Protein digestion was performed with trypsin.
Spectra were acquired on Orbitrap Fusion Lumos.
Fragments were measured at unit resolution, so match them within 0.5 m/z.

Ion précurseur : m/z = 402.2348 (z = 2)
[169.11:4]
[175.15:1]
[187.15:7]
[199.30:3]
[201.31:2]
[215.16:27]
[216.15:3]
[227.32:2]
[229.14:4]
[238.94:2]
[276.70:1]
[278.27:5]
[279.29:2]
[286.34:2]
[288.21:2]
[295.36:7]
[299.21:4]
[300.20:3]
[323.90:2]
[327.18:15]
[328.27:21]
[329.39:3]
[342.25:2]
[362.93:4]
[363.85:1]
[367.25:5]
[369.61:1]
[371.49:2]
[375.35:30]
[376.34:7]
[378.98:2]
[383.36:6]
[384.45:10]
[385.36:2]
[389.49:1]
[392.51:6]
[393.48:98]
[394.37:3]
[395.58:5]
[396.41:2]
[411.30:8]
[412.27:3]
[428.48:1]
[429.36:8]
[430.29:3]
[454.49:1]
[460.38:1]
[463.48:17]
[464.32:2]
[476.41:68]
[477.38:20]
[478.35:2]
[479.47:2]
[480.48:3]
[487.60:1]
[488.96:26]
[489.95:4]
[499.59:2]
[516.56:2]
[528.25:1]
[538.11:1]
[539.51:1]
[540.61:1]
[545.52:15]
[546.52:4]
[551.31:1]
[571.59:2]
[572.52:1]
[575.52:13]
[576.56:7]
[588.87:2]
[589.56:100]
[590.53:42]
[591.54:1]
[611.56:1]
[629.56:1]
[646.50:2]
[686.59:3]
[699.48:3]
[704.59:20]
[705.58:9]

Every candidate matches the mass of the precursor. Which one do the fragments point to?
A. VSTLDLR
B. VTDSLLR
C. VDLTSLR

Option C. b and y ions with a match: 6 for A, 6 for B and 13 for C.

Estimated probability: 99%
Peak assignments: y3 375.35 | y4 476.41 | y5 589.56 | y6 704.59 | b2 215.16 | b3 328.27 | b4 429.36 | y6-18 686.59 | b4-18 411.30 | a2 187.15 | precursor-18^2 393.48 | y3 M+1 376.34 | b4-18 M+1 412.27 | b4 M+1 430.29 | y4 M+1 477.38 | y5 M+1 590.53 | y6 M+1 705.58